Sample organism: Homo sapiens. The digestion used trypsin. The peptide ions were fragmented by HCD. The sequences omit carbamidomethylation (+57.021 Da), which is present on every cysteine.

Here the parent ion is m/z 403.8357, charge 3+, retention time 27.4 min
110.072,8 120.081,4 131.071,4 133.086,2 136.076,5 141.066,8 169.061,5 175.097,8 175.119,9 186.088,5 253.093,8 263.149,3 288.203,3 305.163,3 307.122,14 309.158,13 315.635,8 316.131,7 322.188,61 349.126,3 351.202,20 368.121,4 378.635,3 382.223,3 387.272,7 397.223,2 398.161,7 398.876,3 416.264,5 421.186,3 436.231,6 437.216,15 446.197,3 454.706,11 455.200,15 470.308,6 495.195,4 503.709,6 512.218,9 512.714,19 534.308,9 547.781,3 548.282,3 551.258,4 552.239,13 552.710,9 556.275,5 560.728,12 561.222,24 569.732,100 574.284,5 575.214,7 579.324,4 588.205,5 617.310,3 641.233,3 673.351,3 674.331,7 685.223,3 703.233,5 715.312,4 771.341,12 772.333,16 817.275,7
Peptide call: ANDHGYDN[Deamidated]FR
P(correct): 0.99
Other contenders: none
Molecular formula: C51H68N16O19; Calculated monoisotopic mass: 1208.4847 Da; Error: +0.5 ppm; Intensity explained: 59%; Protein's organism: Homo sapiens; Order taken from the database: none
Identified fragments: 110.072 Imm-H, 120.081 Imm-F, 136.076 Imm-Y, 169.061 b2-NH3, 175.119 y1, 186.088 b2, 253.093 internal DH, 305.163 y2-NH3, 322.188 y2, 378.635 b7-NH3 2+, 398.161 parent-NH3 3+, 437.216 y3, 446.197 y7-H2O 2+, 455.200 y7 2+, 495.195 b5, 503.709 y8-H2O 2+, 512.714 y8 2+, 552.239 y4, 560.728 y9-H2O 2+, 561.222 y9-NH3 2+, 569.732 y9 2+, 641.233 b6-NH3, 715.312 y5, 772.333 y6